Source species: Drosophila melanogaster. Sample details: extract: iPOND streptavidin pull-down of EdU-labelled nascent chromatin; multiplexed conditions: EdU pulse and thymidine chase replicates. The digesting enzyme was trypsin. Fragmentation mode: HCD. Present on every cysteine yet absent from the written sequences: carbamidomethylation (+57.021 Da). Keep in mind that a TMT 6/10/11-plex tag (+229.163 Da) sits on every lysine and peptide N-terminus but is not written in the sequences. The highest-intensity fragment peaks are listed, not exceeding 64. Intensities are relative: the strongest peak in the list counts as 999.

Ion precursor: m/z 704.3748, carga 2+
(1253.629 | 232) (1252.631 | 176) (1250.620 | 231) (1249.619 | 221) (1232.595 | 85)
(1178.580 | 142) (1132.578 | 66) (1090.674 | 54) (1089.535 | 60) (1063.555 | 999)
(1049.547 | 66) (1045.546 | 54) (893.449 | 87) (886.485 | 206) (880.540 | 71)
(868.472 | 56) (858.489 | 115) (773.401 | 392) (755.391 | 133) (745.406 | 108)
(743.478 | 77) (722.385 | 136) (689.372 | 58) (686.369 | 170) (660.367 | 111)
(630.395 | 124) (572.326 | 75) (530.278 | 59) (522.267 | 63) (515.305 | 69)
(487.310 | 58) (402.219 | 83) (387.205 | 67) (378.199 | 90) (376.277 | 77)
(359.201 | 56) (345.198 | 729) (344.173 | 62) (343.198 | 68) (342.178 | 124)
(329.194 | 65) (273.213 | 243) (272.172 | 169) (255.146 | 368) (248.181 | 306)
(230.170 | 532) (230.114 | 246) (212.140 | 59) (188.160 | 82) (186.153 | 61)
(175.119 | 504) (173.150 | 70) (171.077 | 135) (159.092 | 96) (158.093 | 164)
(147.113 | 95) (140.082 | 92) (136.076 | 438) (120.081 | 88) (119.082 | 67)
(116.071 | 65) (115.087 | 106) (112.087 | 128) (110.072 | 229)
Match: N(deam)GLGNSIYSPR
ID confidence: 99%
Modifications: deamidation on N1
Calculated monoisotopic mass: 1406.7357 Da
Error: -0.5 ppm
Intensity explained: 59%
Bonds covered: 10 of 10
Precursor neutral mass: 1406.735 Da
Interpreted peaks:
y1: 175.119
y2: 272.172
y3: 359.201
y4: 522.267
y6: 722.385
y8: 893.449
y10: 1063.555
b1: 345.198
b2: 402.219
b3: 515.305
b4: 572.326
b5: 686.369
b6: 773.401
b7: 886.485
b8: 1049.547
y1-NH3: 158.093
y2-NH3: 255.146
y3-NH3: 342.178
y10-H2O: 1045.546
b6-H2O: 755.391
b7-H2O: 868.472
a3: 487.310
a6: 745.406
a7: 858.489
Imm-R-NH3: 112.087
Imm-Y: 136.076
whole tag: 230.170